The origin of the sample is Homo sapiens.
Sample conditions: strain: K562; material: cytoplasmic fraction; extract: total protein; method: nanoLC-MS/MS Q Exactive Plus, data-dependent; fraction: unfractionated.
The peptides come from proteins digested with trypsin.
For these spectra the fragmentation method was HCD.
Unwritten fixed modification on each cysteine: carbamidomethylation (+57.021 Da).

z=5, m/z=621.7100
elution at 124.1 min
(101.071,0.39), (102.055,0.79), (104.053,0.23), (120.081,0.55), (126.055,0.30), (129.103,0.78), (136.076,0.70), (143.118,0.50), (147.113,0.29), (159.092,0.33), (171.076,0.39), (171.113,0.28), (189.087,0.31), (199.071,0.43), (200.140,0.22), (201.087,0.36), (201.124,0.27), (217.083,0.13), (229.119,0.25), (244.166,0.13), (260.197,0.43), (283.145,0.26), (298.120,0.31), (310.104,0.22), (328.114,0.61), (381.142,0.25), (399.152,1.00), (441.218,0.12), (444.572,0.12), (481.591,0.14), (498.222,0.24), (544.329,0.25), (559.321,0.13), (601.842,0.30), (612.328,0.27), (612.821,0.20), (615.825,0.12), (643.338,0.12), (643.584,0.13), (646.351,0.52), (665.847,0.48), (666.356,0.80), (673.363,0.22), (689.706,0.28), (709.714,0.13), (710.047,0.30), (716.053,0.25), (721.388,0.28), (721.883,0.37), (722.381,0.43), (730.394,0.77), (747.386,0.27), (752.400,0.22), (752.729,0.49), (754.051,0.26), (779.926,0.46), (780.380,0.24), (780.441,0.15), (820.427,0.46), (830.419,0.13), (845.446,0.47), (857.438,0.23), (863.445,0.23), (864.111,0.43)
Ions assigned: 147.113 = y1 +K | 260.197 = y2 +L | 544.329 = y9²⁺ | 601.842 = y10²⁺ +D | 730.394 = y12²⁺ +QE | 779.926 = y13²⁺ +V | 845.446 = y14²⁺ +M | 217.083 = b2 +ES | 129.103 = y1-H2O | 721.388 = y12-H2O²⁺ | 721.883 = y12-NH3²⁺ | 199.071 = b2-H2O | 328.114 = b3-H2O | 399.152 = b4-H2O | 498.222 = b5-H2O | 102.055 = a1 | 189.087 = a2 | 143.118 = AV-CO internal | 171.113 = AV internal | 200.140 = KA internal | 201.087 = EA internal | 201.124 = VE-CO internal | 229.119 = VE internal | 101.071 = immonium Q | 104.053 = immonium M | 159.092 = immonium W | 722.381 = y12-NH3²⁺ M+1
Assignment: ESEAVEWQQ[+0.9840]KAQMVQEDLEKTRAELK (30%); or ESEAVEWQ[+0.9840]QKAQMVQEDLEKTRAELK (30%); or ESEAVEWQQKAQ[+0.9840]MVQEDLEKTRAELK (25%); or something else (15%)
The doubt is over which residue is modified.
Organism: Homo sapiens